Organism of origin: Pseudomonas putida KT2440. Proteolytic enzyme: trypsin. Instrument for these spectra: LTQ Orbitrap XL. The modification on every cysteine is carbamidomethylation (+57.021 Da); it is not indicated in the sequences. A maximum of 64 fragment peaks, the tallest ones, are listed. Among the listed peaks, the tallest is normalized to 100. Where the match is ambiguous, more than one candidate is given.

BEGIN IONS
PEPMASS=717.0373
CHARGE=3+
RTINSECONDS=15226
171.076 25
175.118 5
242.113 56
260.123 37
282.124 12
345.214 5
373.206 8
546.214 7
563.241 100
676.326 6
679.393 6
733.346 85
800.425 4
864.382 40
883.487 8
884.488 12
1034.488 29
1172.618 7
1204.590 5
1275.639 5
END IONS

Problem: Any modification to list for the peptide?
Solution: Modifications to report: none.

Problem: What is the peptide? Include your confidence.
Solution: STALPSLGFAGIGLMGLPMCR
Reliability: 99%

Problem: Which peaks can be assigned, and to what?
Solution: 175.118 = y1 +R | 563.241 = y4 +PMC | 282.124 = y4 2+ | 676.326 = y5 +L | 733.346 = y6 +G | 864.382 = y7 +M | 1034.488 = y9 +GL | 1204.590 = y11 +GI | 1275.639 = y12 +A | 260.123 = b3 +STA | 373.206 = b4 +L | 1172.618 = b13 | 546.214 = y4-NH3 | 171.076 = b2-H2O | 242.113 = b3-H2O | 345.214 = a4

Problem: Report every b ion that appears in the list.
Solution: b3, b4 and b13.

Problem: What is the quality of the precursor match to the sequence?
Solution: With a calculated m/z of 717.0371, the error comes to +0.3 ppm.

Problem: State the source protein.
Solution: 3-hydroxyisobutyrate dehydrogenase family protein (PP_1143, Q88NR2), residues 2 to 22.

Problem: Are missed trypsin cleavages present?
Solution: There are none.